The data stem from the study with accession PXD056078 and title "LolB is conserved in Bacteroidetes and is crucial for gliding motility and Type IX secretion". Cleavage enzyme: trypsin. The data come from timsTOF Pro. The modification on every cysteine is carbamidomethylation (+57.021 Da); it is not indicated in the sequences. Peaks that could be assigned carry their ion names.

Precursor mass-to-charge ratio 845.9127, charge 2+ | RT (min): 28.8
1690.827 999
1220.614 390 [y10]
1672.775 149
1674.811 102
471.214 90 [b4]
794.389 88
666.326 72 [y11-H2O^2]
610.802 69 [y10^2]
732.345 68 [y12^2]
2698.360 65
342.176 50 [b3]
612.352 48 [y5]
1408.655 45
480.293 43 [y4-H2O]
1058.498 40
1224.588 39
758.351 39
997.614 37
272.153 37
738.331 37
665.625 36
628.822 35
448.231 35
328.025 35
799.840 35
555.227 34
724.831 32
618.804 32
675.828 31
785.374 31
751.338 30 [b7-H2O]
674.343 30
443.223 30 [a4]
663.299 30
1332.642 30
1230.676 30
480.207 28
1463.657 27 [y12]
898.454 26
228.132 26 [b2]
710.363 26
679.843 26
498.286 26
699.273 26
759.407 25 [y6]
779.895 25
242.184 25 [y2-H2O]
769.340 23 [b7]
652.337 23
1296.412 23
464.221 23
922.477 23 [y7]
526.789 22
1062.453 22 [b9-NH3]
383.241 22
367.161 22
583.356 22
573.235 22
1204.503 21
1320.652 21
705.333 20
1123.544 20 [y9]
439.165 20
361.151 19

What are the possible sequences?
NLNEPNSYFNHTLK (prob. 0.99)